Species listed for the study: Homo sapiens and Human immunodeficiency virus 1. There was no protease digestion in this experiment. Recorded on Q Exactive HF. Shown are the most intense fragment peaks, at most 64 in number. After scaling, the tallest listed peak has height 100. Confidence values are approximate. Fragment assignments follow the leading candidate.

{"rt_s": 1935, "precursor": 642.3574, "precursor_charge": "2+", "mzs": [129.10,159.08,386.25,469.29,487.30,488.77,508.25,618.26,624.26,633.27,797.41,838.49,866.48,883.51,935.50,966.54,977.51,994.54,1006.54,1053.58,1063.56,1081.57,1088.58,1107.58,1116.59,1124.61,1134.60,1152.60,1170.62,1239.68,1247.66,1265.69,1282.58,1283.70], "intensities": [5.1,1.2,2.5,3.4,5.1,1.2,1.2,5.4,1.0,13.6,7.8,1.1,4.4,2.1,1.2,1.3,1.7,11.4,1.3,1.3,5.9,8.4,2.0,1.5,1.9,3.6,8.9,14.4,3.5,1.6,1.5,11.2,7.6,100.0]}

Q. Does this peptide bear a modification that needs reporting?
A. Negative.

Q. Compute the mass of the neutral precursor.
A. Computed: 1282.700 Da. Method: (m/z − 1.00728) × 2.

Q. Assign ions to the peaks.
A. 797.41 = y9 | 386.25 = b3 +RTK | 487.30 = b4 +T | 866.48 = b9 | 994.54 = b10 +Q | 1081.57 = b11 +S | 1152.60 = b12 +A | 469.29 = b4-18 | 977.51 = b10-17 | 488.77 = b10-18^2 | 1063.56 = b11-18 | 1134.60 = b12-18 | 838.49 = a9 | 966.54 = a10 | 1053.58 = a11 | 1124.61 = a12 | 1283.70 = parent | 508.25 = PGPGAQ internal

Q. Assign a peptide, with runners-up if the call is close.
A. RTKTPGPGAQSAL
Probability: 99%
Runners-up: none

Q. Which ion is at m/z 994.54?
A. The peak at m/z 994.54 is b10: the first 10 residues (RTKTPGPGAQ), charge 1+.